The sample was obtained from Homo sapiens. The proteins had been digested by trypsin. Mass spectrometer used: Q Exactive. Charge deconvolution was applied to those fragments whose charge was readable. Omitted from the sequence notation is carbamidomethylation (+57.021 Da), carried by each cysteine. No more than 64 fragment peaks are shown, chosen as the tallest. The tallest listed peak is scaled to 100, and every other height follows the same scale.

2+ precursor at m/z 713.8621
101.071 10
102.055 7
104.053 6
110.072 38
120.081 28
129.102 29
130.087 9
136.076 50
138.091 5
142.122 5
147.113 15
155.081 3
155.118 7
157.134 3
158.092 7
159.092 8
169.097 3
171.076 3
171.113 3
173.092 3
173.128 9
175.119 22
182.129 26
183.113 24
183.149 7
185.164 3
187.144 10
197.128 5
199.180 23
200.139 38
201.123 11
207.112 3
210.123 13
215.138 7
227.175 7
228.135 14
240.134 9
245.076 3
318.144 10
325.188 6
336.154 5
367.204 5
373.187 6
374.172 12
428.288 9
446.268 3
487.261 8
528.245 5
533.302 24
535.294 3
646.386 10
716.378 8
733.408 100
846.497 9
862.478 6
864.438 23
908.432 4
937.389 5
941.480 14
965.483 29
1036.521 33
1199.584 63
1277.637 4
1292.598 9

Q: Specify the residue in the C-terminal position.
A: R, arginine.

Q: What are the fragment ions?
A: 175.119 (y1 +R) | 733.408 (y6) | 367.204 (y6^2) | 864.438 (y7 +M) | 965.483 (y8 +T) | 1036.521 (y9 +A) | 1199.584 (y10 +Y) | 228.135 (b2 +QV) | 158.092 (y1-NH3) | 716.378 (y6-NH3) | 210.123 (b2-H2O) | 373.187 (b3-H2O) | 374.172 (b3-NH3) | 101.071 (a1) | 200.139 (a2) | 155.081 (AT-H2O internal) | 173.092 (AT internal) | 318.144 (YAT-H2O internal) | 325.188 (PIN internal) | 336.154 (YAT internal) | 104.053 (M immonium) | 120.081 (F immonium) | 136.076 (Y immonium)

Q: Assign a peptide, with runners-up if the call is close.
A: QVYATMPINSFR
Confidence: near certain